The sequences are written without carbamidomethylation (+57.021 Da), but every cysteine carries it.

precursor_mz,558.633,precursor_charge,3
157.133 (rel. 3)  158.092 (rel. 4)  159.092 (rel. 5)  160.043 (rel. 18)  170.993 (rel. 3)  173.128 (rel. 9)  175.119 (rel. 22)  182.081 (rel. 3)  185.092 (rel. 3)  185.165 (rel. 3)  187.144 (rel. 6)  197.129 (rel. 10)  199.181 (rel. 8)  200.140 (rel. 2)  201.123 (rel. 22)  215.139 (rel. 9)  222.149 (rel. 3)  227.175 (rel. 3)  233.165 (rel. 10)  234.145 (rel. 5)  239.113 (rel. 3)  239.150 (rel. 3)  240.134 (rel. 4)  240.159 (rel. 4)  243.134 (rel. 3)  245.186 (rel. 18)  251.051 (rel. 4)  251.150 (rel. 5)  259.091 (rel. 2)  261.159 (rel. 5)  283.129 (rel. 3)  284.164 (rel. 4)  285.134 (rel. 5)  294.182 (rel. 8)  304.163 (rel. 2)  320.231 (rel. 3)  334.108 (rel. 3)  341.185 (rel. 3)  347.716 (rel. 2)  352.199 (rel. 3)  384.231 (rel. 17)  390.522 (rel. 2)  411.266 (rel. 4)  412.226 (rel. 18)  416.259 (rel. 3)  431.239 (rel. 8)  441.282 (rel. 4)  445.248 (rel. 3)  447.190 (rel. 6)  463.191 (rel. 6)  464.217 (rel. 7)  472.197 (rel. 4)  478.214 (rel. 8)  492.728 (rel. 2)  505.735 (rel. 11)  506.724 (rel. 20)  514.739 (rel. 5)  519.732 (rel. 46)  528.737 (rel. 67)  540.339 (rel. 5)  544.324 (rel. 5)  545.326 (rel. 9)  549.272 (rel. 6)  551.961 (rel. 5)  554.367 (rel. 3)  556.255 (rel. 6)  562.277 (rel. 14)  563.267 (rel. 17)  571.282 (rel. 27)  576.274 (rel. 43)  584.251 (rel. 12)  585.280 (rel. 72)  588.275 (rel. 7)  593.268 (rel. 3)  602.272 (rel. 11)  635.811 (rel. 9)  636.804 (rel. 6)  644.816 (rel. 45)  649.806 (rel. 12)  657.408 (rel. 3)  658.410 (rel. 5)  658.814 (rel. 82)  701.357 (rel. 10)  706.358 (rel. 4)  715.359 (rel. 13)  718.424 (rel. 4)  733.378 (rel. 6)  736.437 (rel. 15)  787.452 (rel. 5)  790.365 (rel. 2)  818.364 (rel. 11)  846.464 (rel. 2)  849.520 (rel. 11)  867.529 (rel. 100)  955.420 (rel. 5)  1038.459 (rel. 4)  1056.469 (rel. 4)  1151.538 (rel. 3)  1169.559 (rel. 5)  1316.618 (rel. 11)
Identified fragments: 245.19 is y2+, 201.12 is b2+, 447.19 is b4+, 584.25 is b5+, 818.36 is b7+, 955.42 is b8+, 478.21 is b8++, 1056.47 is b9+, 528.74 is b9++, 1169.56 is b10+, 585.28 is b10++, 1316.62 is b11+, 658.81 is b11++, 715.36 is b12++, 227.18 is y2-H2O+, 1038.46 is b9-H2O+, 519.73 is b9-H2O++, 1151.54 is b10-H2O+, 576.27 is b10-H2O++, 649.81 is b11-H2O++, 706.36 is b12-H2O++, 173.13 is a2+, 556.26 is a5+, 790.37 is a7+, 187.14 is TL-CO internal, 197.13 is TL-H2O internal, 215.14 is TL internal, 233.17 is LF-CO internal, 239.11 is HT internal, 261.16 is LF internal, 334.11 is SMD internal, 352.20 is HTL internal, 733.38 is PHHTLF internal
Putative peptide: ISMDHPHHTLFIIL (prob. 0.99)
Mods: none | Chemical formula: C78H120N20O19S | Theoretical neutral mass: 1672.8759 Da | Explained intensity: 48% | Bond coverage: 9 of 13 | Protein: Serine-protein kinase ATM (ATM, Q13315) | Neutral mass: 1672.877 Da | Stretches of unproven order: I1-S2, M3-D4, P6-H7

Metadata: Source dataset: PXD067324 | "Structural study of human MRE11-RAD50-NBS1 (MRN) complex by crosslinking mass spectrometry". The sample is from Homo sapiens. Experimental condition: material: purified recombinant MRN complex with ATM and DNA; strain: Expi293F (expression host); treatment: BS3 crosslinking with 80 bp dsDNA, ATP and ATM; extract: in-gel trypsin digest. The proteins were cleaved with trypsin. The experiment used Orbitrap Exploris 480 as its mass spectrometer. Fragment m/z values are singly charged equivalents where a charge could be assigned, and as recorded otherwise.